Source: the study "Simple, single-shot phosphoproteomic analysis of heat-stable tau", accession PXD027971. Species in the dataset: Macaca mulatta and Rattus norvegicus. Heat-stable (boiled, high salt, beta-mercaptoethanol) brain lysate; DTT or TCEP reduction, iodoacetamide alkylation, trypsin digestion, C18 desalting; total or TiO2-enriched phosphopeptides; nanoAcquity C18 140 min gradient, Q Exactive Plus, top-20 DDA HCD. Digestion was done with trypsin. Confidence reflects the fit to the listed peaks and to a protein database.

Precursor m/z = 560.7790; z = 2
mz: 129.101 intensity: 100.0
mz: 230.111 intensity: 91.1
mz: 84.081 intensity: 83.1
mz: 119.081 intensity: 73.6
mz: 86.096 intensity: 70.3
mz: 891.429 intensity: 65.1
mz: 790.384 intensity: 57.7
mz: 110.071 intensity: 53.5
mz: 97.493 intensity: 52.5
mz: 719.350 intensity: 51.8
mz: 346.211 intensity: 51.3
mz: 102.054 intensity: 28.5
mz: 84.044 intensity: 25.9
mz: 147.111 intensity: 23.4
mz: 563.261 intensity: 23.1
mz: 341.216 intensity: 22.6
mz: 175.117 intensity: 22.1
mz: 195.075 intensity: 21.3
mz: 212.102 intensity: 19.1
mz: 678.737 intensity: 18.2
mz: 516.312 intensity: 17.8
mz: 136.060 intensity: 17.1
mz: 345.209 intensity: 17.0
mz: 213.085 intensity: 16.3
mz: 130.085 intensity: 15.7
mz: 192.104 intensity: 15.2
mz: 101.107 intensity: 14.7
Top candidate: TQTAGVEESAK, probability 99%
Chemical formula: C45H77N13O20
Monoisotopic mass: 1119.5408 Da
Share of listed intensity explained: 58%
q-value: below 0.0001
Residues the ladder does not order: T1-Q2, G5-V6, E7-A10
Fragment matches: 129.101 is y(1)-H2O; 230.111 is b(2); 84.081 is K-NH3 immonium; 891.429 is y(9); 790.384 is y(8); 719.350 is y(7); 102.054 is E immonium; 84.044 is E-H2O immonium; 147.111 is y(1); 563.261 is y(5); 212.102 is b(2)-H2O; 213.085 is b(2)-NH3; 130.085 is y(1)-NH3; 101.107 is K immonium